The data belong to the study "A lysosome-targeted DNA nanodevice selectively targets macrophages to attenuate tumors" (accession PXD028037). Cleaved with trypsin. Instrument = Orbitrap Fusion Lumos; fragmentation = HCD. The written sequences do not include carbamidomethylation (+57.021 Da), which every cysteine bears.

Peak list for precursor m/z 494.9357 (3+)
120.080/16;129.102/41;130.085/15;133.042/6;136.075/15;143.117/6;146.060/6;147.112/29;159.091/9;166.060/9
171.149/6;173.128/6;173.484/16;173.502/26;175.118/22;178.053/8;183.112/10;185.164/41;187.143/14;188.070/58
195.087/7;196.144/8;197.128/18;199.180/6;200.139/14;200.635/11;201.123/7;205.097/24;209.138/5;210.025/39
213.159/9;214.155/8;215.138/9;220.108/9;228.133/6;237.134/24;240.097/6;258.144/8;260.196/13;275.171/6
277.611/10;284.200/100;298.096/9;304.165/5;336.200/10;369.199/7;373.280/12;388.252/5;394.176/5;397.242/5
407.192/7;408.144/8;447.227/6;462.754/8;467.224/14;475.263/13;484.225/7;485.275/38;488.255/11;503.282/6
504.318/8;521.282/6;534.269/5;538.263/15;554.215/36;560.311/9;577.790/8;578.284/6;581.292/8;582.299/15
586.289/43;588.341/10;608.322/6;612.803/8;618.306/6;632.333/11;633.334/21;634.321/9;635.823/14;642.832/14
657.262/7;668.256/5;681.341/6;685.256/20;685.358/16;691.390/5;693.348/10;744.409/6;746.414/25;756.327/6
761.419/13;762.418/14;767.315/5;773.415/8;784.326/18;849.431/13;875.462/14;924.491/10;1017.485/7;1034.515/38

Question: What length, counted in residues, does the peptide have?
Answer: Number of residues: 13.

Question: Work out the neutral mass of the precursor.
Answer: 1481.785 Da, which is the difference m/z − 1.00728 multiplied by 3.

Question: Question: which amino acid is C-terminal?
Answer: K = lysine.

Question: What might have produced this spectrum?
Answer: IVVHGQGCQMLLK
ID confidence: 99%

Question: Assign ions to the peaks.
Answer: y1-H2O (129.102); y1-NH3 (130.085); Imm-C(cam) (133.042); y1 (147.112); a2 (185.164); y3 2+ (187.143); b2 (213.159); y2 (260.196); int VVH (336.200); y3 (373.280); y4 (504.318); y10 2+ (586.289); y11 2+ (635.823); y12 2+ (685.358); b7 (691.390); y7 (849.431); y9-NH3 (1017.485); y9 (1034.515)